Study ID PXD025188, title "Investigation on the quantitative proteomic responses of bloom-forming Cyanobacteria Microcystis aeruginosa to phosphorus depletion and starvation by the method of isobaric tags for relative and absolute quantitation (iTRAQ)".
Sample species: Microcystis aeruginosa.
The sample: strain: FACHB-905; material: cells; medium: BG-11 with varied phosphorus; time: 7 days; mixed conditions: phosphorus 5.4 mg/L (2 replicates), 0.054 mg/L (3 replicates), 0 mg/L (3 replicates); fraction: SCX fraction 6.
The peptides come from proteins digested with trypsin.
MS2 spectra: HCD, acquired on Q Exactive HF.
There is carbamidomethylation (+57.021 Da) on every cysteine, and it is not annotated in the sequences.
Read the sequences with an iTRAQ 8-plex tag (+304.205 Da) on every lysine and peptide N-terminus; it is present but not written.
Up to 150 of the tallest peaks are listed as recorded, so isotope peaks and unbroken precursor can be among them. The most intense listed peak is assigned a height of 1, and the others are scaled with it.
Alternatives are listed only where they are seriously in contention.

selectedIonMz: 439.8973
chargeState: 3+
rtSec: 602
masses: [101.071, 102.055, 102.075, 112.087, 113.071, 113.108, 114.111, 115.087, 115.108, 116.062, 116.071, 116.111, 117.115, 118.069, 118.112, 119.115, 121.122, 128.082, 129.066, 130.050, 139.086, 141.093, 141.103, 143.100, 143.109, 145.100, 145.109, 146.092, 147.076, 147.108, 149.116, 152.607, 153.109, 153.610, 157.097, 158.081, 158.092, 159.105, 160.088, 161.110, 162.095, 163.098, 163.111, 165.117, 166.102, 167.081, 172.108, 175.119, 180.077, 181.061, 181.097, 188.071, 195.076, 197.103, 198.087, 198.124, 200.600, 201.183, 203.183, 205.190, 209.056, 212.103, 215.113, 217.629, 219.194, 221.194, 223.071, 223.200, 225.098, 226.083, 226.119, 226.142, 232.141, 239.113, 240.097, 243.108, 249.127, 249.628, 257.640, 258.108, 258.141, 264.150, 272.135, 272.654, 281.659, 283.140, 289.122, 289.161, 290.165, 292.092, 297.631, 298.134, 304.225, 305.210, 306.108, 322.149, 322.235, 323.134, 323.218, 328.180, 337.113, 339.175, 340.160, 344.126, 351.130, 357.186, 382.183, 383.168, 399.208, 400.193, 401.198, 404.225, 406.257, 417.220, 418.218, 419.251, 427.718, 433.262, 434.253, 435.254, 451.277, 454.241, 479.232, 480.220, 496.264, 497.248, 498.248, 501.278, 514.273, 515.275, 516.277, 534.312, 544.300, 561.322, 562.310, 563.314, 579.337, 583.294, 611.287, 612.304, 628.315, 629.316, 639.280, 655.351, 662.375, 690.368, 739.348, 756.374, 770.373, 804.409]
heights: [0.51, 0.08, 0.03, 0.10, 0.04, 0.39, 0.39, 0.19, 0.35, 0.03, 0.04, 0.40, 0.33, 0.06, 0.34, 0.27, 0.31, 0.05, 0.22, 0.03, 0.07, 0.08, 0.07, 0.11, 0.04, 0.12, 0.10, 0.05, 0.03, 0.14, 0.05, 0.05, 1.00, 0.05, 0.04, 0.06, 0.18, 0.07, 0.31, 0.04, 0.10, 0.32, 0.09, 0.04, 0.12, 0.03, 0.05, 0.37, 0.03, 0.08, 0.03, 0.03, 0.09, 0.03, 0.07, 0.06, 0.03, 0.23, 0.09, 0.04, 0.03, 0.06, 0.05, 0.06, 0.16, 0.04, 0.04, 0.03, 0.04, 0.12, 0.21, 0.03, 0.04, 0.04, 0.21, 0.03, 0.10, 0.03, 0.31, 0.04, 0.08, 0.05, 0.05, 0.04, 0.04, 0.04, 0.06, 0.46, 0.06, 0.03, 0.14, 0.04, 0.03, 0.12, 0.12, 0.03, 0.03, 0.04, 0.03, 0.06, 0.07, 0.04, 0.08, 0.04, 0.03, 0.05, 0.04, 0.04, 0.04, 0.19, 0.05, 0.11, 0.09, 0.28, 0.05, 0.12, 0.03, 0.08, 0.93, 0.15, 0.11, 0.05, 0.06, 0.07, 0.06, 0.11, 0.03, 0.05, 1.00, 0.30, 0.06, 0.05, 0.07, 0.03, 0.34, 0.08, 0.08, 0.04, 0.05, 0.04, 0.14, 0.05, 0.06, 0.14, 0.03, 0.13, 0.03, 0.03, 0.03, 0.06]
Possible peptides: {"EQQNPQGGR": "confident"}
PTMs: only the fixed ones; Chemical formula: C46[13C]7H88N19[15N]O19; Calculated mass: 1316.6740 Da; Backbone bonds with an ion: 8 of 8; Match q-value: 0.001; Taxon: Microcystis aeruginosa; Residues the ladder does not order: none
Explained peaks: 101.071 = immonium Q, 102.055 = immonium E, 102.075 = immonium Q+i, 112.087 = immonium R-NH3, 113.108 = tag reporter, 114.111 = tag reporter, 115.108 = tag reporter, 116.111 = tag reporter, 117.115 = tag reporter, 118.112 = tag reporter, 119.115 = tag reporter, 121.122 = tag reporter, 158.092 = y1-NH3, 175.119 = y1, 200.600 = y4-NH3²⁺, 215.113 = y2-NH3, 232.141 = y2, 243.108 = int(QGG), 249.127 = y5-NH3²⁺, 249.628 = y5-NH3²⁺+i, 257.640 = y5²⁺, 258.141 = y5²⁺+i, 272.135 = y3-NH3, 283.140 = int(PQG), 289.161 = y3, 290.165 = y3+i, 305.210 = whole tag, 340.160 = int(QNP), 399.208 = y4-H2O, 400.193 = y4-NH3, 401.198 = y4-NH3+i, 406.257 = a1, 417.220 = y4, 434.253 = b1, 435.254 = b1+i, 497.248 = y5-NH3, 498.248 = y5-NH3+i, 514.273 = y5, 515.275 = y5+i, 516.277 = y5+2i, 544.300 = b2-H2O, 562.310 = b2, 563.314 = b2+i, 611.287 = y6-NH3, 628.315 = y6, 629.316 = y6+i, 662.375 = a3, 690.368 = b3, 739.348 = y7-NH3, 756.374 = y7, 804.409 = b4